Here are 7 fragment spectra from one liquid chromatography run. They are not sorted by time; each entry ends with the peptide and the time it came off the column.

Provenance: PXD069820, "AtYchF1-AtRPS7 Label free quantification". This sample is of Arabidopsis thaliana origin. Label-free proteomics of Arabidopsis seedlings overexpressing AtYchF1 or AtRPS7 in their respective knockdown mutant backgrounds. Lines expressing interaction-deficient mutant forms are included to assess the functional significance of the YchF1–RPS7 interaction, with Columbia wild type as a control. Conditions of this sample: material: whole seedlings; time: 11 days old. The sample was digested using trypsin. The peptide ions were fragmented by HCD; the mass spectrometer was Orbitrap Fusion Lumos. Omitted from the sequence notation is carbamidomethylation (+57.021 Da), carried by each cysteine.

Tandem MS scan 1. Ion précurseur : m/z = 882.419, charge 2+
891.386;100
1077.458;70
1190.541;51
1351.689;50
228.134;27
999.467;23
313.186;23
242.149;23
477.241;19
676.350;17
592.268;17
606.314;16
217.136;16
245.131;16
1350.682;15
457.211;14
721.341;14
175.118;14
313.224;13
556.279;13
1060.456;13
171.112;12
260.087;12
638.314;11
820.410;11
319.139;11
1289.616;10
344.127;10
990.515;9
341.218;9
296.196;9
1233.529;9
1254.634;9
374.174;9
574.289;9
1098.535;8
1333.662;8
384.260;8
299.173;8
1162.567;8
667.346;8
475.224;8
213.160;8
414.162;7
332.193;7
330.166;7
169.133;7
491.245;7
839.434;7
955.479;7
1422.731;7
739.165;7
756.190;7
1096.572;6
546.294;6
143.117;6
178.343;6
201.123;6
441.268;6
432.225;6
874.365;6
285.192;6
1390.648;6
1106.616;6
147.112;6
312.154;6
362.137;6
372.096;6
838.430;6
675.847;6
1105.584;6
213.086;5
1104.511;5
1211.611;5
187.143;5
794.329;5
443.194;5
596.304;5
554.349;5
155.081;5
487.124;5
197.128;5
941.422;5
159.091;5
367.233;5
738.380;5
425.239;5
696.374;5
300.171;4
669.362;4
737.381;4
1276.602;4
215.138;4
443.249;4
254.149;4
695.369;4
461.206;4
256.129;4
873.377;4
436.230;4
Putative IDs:
  LMETVIWPSDDTNSR 99%
Assigned peaks:
ion	m/z
immonium W	159.091
y1	175.118
a2	217.136
b2	245.131
internal ETV-H2O	312.154
internal ETV	330.166
internal MET-H2O	344.127
internal MET	362.137
b3	374.174
internal ETVI	443.249
b4-H2O	457.211
internal METV	461.206
b4	475.224
y4	477.241
a5	546.294
b5-H2O	556.279
b5	574.289
y5	592.268
b6-H2O	669.362
y7	794.329
y8-H2O	873.377
y8	891.386
y9	1077.458
y10	1190.541
y11	1289.616
y12	1390.648
Retention time: 47.9 min

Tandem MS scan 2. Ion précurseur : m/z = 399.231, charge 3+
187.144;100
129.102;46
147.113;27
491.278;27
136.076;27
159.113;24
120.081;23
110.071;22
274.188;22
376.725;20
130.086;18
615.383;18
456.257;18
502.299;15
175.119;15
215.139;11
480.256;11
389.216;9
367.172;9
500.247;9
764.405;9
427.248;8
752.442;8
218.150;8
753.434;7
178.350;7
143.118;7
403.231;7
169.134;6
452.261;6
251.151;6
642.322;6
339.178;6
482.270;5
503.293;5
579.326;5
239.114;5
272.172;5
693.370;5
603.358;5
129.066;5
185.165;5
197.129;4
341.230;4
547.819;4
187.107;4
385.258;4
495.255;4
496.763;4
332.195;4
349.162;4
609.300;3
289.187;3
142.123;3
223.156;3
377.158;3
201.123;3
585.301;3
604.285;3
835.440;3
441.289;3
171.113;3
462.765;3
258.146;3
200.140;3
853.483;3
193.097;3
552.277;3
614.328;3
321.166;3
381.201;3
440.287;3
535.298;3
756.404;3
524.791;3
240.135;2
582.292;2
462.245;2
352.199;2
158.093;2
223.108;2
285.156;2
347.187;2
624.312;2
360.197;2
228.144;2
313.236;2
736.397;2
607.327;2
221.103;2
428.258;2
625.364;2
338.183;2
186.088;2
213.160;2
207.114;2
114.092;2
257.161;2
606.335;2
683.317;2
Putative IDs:
  TLGATHIVNAAK 99%
Assigned peaks:
ion	m/z
immonium H	110.071
internal GA	129.066
y1-H2O	129.102
y1-NH3	130.086
internal LG-CO	143.118
y1	147.113
internal NA-CO	158.093
internal LG	171.113
internal IV-CO	185.165
internal NA	186.088
a2	187.144
b2-H2O	197.129
y2-H2O	200.140
y2-NH3	201.123
internal IV	213.160
b2	215.139
y2	218.150
internal TH-H2O	221.103
internal HI-CO	223.156
internal TH	239.114
internal HI	251.151
internal VNA	285.156
y3	289.187
internal THI	352.199
internal GATH	367.172
y7^2+	376.725
y4	403.231
y8^2+	427.248
y9^2+	462.765
y10-H2O^2+	482.270
y10^2+	491.278
y5	502.299
y11^2+	547.819
y6	615.383
y7	752.442
y8	853.483
Retention time: 16.4 min

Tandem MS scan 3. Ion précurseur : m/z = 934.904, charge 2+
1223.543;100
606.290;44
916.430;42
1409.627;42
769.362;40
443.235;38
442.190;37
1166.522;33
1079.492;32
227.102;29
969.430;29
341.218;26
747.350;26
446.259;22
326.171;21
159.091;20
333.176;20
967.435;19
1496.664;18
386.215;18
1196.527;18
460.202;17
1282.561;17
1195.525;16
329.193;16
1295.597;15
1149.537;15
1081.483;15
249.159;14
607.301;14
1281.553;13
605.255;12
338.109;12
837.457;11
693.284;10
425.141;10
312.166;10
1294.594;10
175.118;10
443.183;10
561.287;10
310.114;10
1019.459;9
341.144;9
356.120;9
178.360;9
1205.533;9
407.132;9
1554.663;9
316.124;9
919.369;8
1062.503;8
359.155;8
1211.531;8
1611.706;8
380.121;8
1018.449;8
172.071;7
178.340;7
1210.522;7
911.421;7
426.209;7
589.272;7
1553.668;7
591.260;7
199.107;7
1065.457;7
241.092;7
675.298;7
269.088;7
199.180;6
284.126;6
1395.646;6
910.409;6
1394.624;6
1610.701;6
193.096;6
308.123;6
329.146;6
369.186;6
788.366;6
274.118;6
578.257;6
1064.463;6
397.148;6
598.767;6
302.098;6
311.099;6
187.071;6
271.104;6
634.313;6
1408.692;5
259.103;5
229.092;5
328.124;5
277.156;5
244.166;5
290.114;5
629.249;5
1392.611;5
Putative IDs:
  SGNGGSWGSYFYYGGPGR 99%
Assigned peaks:
ion	m/z
immonium W	159.091
internal GN	172.071
y1	175.118
internal GNG	229.092
b3-H2O	241.092
b3	259.103
internal SW	274.118
internal GSY-H2O	290.114
internal GSY	308.123
y3-NH3	312.166
b4	316.124
y3	329.193
b5-NH3	356.120
y4-NH3	369.186
y4	386.215
y5-NH3	426.209
y5	443.235
y6-NH3	589.272
y7	769.362
y8	916.430
y9	1079.492
y10	1166.522
y11-H2O	1205.533
y11	1223.543
y12-NH3	1392.611
y12	1409.627
y13	1496.664
y14	1553.668
y14 M+1	1554.663
y15	1610.701
y15 M+1	1611.706
Retention time: 47.3 min

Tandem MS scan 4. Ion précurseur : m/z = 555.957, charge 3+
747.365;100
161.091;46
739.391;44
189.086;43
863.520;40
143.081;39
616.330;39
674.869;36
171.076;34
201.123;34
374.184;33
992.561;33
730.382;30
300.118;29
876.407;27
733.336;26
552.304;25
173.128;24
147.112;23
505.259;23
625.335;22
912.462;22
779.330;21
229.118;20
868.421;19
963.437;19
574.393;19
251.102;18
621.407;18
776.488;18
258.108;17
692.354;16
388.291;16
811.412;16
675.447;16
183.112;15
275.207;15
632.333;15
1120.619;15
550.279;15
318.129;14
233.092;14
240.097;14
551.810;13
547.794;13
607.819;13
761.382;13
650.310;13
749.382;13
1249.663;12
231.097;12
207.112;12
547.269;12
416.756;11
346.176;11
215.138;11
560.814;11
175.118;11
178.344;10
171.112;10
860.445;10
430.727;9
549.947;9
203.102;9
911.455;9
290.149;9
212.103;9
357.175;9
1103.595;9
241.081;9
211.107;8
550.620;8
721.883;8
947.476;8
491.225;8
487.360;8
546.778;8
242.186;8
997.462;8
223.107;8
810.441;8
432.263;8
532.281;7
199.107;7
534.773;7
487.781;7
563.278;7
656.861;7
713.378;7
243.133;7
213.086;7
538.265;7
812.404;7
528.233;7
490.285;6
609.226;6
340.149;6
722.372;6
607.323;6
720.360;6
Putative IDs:
  STEVEQESTTSVLKK 99%
Assigned peaks:
ion	m/z
y1	147.112
a2	161.091
b2-H2O	171.076
b2	189.086
internal EV-CO	201.123
internal TT	203.102
internal EV-H2O	211.107
internal TE-H2O	213.086
internal EV	229.118
internal TE	231.097
internal EQ-H2O	240.097
internal LK	242.186
internal EQ	258.108
y2	275.207
b3-H2O	300.118
b3	318.129
internal VEQ	357.175
y3	388.291
y8^2+	432.263
y4	487.360
y9-H2O^2+	487.781
b5-H2O	528.233
precursor-H2O^3+	549.947
precursor-NH3^3+	550.279
y10-H2O^2+	551.810
y10-NH3^2+	552.304
y10^2+	560.814
y5	574.393
y11-H2O^2+	616.330
y11^2+	625.335
y12^2+	674.869
y13-H2O^2+	730.382
y13^2+	739.391
y7	776.488
y8	863.520
y9	992.561
y10-NH3	1103.595
y10	1120.619
y11	1249.663
Likely interfering peptide: FSDESEQIR (2+), giving y1 175.118, y5 632.333, y6 761.382, y7 876.407, y8 963.437
Retention time: 17.0 min

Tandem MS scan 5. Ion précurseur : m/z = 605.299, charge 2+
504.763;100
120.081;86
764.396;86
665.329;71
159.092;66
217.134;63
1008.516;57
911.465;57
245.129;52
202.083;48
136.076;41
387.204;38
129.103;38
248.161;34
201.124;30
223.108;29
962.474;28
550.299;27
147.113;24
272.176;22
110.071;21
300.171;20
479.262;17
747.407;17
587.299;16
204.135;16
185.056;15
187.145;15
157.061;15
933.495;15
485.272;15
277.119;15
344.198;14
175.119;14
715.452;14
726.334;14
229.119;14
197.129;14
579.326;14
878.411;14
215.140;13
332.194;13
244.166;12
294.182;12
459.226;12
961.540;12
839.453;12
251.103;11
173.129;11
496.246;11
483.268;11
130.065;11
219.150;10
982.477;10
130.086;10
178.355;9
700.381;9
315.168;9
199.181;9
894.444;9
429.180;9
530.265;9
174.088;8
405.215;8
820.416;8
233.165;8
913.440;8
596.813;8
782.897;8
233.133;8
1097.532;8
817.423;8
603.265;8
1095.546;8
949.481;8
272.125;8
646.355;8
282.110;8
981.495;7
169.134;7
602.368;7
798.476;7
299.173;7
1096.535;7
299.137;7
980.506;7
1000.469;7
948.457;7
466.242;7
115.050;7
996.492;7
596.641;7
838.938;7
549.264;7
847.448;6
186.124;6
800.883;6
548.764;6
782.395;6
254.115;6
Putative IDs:
  SNPFVDAFQGK 99%
Assigned peaks:
ion	m/z
immonium F	120.081
y1-H2O	129.103
y1-NH3	130.086
y1	147.113
a2	174.088
b2-NH3	185.056
y2-H2O	186.124
b2	202.083
y2	204.135
b3-NH3	282.110
b3	299.137
y3-NH3	315.168
y3	332.194
internal PFV	344.198
b4-NH3	429.180
internal PFVD	459.226
y4	479.262
y9-NH3^2+	496.246
y9^2+	504.763
internal PFVDA	530.265
y5	550.299
y6	665.329
y7	764.396
b8	878.411
y8-NH3	894.444
y8	911.465
y9	1008.516
Retention time: 42.5 min

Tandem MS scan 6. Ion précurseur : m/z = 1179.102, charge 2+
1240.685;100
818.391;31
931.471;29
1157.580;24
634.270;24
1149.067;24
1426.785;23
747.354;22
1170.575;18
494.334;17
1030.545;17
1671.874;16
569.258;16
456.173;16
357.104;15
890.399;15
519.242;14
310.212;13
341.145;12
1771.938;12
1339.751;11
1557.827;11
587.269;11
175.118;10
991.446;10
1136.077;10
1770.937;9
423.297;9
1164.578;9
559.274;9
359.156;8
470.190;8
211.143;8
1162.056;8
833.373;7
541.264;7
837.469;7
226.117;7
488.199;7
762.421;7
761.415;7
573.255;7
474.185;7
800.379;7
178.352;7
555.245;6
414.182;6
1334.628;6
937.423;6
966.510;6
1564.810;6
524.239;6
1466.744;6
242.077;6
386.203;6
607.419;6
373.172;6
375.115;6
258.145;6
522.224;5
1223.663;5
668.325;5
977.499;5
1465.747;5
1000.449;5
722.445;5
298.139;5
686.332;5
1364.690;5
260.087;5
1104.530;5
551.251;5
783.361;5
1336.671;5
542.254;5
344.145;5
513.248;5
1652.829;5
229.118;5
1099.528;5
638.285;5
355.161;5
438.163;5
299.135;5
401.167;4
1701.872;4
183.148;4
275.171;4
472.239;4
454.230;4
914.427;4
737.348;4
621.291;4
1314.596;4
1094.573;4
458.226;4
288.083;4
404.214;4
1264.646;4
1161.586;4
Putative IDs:
  LDDGSVVNMSVPIVLAIDDEQK 99%
Assigned peaks:
ion	m/z
internal PI-CO	183.148
internal PI	211.143
b2	229.118
internal DGS-H2O	242.077
y2-NH3	258.145
internal DGS	260.087
y2	275.171
internal DDG	288.083
internal VPI	310.212
b3	344.145
internal DGSV	359.156
a4	373.172
internal DDGS	375.115
y3-H2O	386.203
b4	401.167
y3	404.214
internal PIVL	423.297
b5-H2O	470.190
b5	488.199
internal PIVLA	494.334
y4	519.242
a6	559.274
b6-H2O	569.258
b6	587.269
internal PIVLAI	607.419
y5	634.270
b7-H2O	668.325
b7	686.332
y6	747.354
b8-NH3	783.361
b8	800.379
y7	818.391
y8	931.471
b10-H2O	1000.449
y9	1030.545
precursor-NH3^2+	1170.575
y11-NH3	1223.663
y11	1240.685
y12	1339.751
y13	1426.785
y14	1557.827
y15	1671.874
y16	1770.937
y16 M+1	1771.938
Retention time: 60.9 min

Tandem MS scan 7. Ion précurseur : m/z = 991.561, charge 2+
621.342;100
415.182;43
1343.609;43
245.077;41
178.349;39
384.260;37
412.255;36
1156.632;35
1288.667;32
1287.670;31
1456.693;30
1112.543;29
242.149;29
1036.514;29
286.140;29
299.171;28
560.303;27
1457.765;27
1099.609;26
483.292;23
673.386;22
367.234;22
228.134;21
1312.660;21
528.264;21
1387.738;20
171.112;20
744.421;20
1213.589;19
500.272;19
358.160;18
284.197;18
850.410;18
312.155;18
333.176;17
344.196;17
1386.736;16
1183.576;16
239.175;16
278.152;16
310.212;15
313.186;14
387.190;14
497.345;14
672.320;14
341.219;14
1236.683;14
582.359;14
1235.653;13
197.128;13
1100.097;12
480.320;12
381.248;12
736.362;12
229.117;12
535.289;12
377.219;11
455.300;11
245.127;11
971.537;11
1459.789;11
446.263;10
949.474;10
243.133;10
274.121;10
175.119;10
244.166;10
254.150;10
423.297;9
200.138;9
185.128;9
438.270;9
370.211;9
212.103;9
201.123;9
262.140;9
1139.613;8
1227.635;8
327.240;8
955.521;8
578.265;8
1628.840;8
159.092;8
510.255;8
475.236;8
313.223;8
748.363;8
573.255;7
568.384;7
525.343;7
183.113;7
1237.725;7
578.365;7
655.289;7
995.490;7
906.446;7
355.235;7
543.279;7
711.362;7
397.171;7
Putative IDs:
  IGLAGLAVMGQNLALNIADK 99%
Assigned peaks:
ion	m/z
b2	171.112
internal GLA	242.149
y2	262.140
b3	284.197
internal NLA	299.171
internal AGLA	313.186
a4	327.240
y3	333.176
internal LNI	341.219
b4	355.235
a5	384.260
b5	412.255
y4	446.263
a6	497.345
b6	525.343
y5-NH3	543.279
y5	560.303
b7-H2O	578.365
y6	673.386
y7	744.421
y10	1099.609
y11-NH3	1139.613
y11	1156.632
y12	1287.670
y12 M+1	1288.667
y13	1386.736
y13 M+1	1387.738
y14	1457.765
Likely interfering peptide: GIDEIICFSVNDPFVMK (2+), giving y2 278.152, b3 286.140, y3 377.219, b4 415.182, b5 528.264, y5 621.342, y7 850.410, y8 949.474, y9 1036.514, y10 1183.576, y11 1343.609, y12 1456.693
Retention time: 61.2 min